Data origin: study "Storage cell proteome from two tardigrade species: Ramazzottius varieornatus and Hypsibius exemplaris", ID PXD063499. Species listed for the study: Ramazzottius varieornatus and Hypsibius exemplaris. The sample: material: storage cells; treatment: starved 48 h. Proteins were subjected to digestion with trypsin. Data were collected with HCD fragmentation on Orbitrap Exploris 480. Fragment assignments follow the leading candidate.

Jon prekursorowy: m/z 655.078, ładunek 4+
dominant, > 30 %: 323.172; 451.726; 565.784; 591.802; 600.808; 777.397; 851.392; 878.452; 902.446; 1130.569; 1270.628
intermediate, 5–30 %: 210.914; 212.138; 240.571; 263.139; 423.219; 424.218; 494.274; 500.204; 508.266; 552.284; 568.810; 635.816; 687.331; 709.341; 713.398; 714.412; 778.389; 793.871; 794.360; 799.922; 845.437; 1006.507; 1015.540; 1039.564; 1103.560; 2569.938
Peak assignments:
y6: 777.40
y7 +T: 878.45
y8 +Q: 1006.51
y9 +P: 1103.56
y9²⁺: 552.28
y10²⁺ +P: 600.81
b6²⁺: 323.17
b8 +AE: 845.44
b8²⁺: 423.22
b9 +G: 902.45
b9²⁺: 451.73
b10 +I: 1015.54
b10²⁺: 508.27
b11 +D: 1130.57
b11²⁺: 565.78
b13²⁺ +WT: 709.34
y6-CH4SO: 713.40
y9-CH4SO: 1039.56
y10-CH4SO²⁺: 568.81
y10-H2O²⁺: 591.80
int TPPQ: 424.22
Proposed peptide: AVVHHTAEGIDWTPPQTPSM(+15.99)WIK
Confidence in the match: fairly confident
Molecular formula: C119H177N31O34S
Intensity explained: 72%
Species: Ramazzottius varieornatus
Neutral mass: 2616.283 Da